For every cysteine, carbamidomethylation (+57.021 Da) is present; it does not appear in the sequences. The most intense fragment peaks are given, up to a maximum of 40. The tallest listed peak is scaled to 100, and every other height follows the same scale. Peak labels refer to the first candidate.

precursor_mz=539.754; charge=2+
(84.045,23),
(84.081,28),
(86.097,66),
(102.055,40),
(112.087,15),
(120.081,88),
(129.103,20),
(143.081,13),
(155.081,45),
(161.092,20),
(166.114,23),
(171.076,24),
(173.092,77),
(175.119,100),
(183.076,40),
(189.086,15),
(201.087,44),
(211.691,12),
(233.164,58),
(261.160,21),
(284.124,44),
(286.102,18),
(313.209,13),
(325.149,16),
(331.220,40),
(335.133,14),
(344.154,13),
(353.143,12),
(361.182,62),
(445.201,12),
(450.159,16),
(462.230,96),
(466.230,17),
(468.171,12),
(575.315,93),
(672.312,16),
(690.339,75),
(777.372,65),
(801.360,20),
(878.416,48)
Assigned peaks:
m/z 175.119: y1
m/z 361.182: y3
m/z 462.230: y4
m/z 575.315: y5
m/z 690.339: y6
m/z 777.372: y7
m/z 878.416: y8
m/z 201.087: b2
m/z 344.154: y3-NH3
m/z 445.201: y4-NH3
m/z 466.230: y9-H2O++
m/z 183.076: b2-H2O
m/z 284.124: b3-H2O
m/z 102.055: a1
m/z 173.092: a2
m/z 161.092: internal TS-CO
m/z 171.076: internal TS-H2O
m/z 189.086: internal TS
m/z 84.045: imm. E-H2O
m/z 86.097: imm. L/I
m/z 112.087: imm. R-NH3
First choice: EATSDLTGER (0.99)
PTMs: none
Formula: C42H71N13O20
Theoretical neutral mass: 1077.4938 Da
Intensity explained: 67%
Residues the ladder does not order: E1-A2, G8-E9

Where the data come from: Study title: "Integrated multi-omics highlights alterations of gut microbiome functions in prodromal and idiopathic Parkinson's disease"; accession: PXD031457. Sample details: organism: human gut metagenome; material: feces. Protease for the digest: trypsin. Data acquired on Q Exactive HF.